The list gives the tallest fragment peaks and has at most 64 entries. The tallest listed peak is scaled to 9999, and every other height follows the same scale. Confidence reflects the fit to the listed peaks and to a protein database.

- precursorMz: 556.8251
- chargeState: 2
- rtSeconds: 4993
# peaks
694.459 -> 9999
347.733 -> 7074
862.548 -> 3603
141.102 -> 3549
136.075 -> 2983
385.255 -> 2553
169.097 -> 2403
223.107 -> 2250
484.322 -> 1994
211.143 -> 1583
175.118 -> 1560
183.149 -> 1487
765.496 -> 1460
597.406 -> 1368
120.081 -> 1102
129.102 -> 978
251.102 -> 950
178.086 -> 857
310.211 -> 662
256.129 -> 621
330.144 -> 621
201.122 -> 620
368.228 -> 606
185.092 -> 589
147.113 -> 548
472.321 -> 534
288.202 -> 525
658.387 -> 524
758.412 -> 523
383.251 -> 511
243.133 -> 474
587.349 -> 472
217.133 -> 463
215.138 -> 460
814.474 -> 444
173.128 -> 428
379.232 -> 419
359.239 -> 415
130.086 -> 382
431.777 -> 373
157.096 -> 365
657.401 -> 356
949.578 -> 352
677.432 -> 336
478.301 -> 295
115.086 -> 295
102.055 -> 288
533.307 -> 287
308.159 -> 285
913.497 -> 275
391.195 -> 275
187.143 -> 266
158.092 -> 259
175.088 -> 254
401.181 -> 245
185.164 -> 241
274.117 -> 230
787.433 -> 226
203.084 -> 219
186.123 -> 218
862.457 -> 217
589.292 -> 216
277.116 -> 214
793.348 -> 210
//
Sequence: YSPAPLVPIR - 0.99
Mods: none | Molecular formula: C53H85N13O13 | Calculated monoisotopic mass: 1111.6390 Da | Matched intensity: 79% | Bond coverage: 9 of 9 | Measured neutral mass: 1111.636 Da
Explained peaks: {"y1": 175.118, "y2": 288.202, "y3": 385.255, "y4": 484.322, "y5": 597.406, "y6": 694.459, "y6++": 347.733, "y7": 765.496, "y7++": 383.251, "y8": 862.548, "y8++": 431.777, "y9": 949.578, "b2": 251.102, "y1-NH3": 158.092, "y3-NH3": 368.228, "y6-NH3": 677.432, "b3-H2O": 330.144, "b4-H2O": 401.181, "a2": 223.107, "int PA-CO": 141.102, "int SP-CO": 157.096, "int PA": 169.097, "int PL-CO": 183.149, "int SP": 185.092, "int PL": 211.143, "int SPA": 256.129, "int PLV": 310.211, "int PAPL": 379.232, "int PAPLV": 478.301, "imm. Y": 136.075}

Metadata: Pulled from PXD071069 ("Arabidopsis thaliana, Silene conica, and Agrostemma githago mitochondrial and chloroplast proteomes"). Experimental condition: organism: Arabidopsis thaliana; strain: Col-0; material: purified chloroplasts from rosette leaves; time: about 9 weeks after sowing; medium: potting mix, short day (10 h light); extract: PreOmics iST lysis, S-trap tryptic digest. Proteolysis: trypsin. These are HCD spectra acquired on Q Exactive HF.